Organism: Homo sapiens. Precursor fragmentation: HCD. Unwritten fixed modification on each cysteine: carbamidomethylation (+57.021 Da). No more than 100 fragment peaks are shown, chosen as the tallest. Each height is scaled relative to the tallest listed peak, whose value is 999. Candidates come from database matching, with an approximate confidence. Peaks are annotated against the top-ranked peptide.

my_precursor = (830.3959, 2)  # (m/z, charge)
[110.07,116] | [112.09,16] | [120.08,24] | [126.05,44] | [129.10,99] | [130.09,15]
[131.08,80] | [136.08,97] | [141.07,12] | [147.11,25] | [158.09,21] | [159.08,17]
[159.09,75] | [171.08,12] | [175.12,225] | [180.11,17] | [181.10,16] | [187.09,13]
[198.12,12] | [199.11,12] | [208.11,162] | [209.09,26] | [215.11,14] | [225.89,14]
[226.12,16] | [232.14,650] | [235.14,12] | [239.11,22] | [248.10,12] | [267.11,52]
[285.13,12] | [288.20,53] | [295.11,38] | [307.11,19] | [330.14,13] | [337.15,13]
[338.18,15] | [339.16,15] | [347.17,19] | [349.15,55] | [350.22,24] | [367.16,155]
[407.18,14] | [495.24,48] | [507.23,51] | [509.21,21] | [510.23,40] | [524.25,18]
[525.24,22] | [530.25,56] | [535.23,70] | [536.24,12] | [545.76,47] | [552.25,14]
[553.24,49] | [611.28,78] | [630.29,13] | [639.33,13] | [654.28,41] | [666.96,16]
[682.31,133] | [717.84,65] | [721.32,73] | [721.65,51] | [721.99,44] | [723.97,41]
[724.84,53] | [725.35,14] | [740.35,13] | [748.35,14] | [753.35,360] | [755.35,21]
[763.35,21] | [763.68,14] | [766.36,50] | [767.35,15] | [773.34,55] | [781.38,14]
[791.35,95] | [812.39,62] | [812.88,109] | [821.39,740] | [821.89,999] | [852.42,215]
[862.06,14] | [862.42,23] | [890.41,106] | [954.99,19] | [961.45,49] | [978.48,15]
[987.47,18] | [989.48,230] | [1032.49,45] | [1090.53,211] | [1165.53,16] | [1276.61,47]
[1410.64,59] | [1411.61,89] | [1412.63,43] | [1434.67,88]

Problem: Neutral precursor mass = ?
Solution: 1658.777 Da. Working: subtract the proton mass 1.00728 from the m/z, then multiply by 2.

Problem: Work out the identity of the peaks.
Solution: precursor-NH3²⁺ at 821.89, precursor-H2O²⁺ at 821.39, y2 at 232.14, y7 at 753.35, y9 at 989.48, y1 at 175.12, y8 at 852.42, y10 at 1090.53, b2-H2O at 208.11, b4-NH3 at 367.16, y6 at 682.31, immonium H at 110.07, b8-NH3 at 890.41, immonium Y at 136.08, b7-NH3 at 791.35, b13-NH3 at 1411.61, y13 at 1434.67, int GT-CO at 131.08, y5 at 611.28, immonium W at 159.09, y13²⁺ at 717.84, b13-H2O at 1410.64, y14²⁺ at 766.36, b5-NH3 at 553.24, b9-NH3 at 961.45, y9²⁺ at 495.24, y10²⁺ at 545.76, y11 at 1276.61, b10-NH3 at 1032.49, b6-NH3 at 654.28, y4 at 510.23, b2-NH3 at 209.09, int TH at 239.11, y1-NH3 at 158.09, y3 at 347.17, int GT at 159.08, b2 at 226.12, immonium R-NH3 at 112.09, int THV at 338.18, b9 at 978.48, y2-NH3 at 215.11, b5-H2O at 552.25, y3-NH3 at 330.14, y11-NH3²⁺ at 630.29, a2 at 198.12, int GT-H2O at 141.07

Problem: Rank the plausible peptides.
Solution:
1) QPGTWTHVAATYDGR - 0.99

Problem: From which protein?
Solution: Pappalysin-2 (PAPPA2, Q9BXP8), residues 360 to 374.

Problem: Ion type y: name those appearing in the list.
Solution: y1, y2, y3, y4, y5, y6, y7, y8, y9, y10, y11, y13 and y14.

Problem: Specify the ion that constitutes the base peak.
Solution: The ion observed at m/z 821.89 is precursor-NH3²⁺. It represents the whole peptide after loss of ammonia.